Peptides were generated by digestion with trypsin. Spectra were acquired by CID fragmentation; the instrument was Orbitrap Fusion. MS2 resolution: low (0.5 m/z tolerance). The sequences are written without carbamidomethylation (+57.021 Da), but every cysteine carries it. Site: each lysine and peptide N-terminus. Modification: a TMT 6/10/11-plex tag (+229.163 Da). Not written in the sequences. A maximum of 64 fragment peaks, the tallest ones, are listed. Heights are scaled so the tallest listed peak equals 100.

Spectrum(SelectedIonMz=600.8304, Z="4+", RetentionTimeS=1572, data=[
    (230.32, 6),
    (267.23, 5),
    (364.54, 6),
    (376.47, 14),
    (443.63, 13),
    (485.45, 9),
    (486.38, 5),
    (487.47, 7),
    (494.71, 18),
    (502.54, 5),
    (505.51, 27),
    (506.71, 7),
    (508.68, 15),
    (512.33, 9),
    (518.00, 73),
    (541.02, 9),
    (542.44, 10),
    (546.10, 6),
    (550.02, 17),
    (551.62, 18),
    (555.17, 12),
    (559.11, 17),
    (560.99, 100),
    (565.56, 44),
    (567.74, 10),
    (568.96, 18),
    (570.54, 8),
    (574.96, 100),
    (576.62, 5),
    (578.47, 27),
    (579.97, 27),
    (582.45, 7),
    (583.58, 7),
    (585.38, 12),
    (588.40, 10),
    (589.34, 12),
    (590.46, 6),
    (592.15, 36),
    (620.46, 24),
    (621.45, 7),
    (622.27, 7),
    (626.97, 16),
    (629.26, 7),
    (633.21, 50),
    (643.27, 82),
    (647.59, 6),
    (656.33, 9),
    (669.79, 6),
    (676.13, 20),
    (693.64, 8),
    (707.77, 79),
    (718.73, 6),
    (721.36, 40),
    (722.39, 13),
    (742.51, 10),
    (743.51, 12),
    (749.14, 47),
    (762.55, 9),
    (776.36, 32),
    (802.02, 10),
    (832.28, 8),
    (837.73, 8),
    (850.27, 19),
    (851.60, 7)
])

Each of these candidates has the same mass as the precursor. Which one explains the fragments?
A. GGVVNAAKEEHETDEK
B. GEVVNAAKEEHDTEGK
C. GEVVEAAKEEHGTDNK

Candidate A, GGVVNAAKEEHETDEK. Totals of matched b and y ions: 20 for A, 6 for B and 8 for C.

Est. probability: 0.99
What each peak is: 376.47: y1; 487.47: y2-H2O; 505.51: y2; 518.00: b11^3; 542.44: b4; 559.11: y7^2 or y10^3; 560.99: b12^3; 578.47: b8^2; 620.46: y3; 621.45: y3 M+1; 643.27: b9^2; 656.33: b5; 707.77: b10^2; 721.36: y4; 722.39: y4 M+1; 776.36: b11^2; 802.02: y9^2; 837.73: y10^2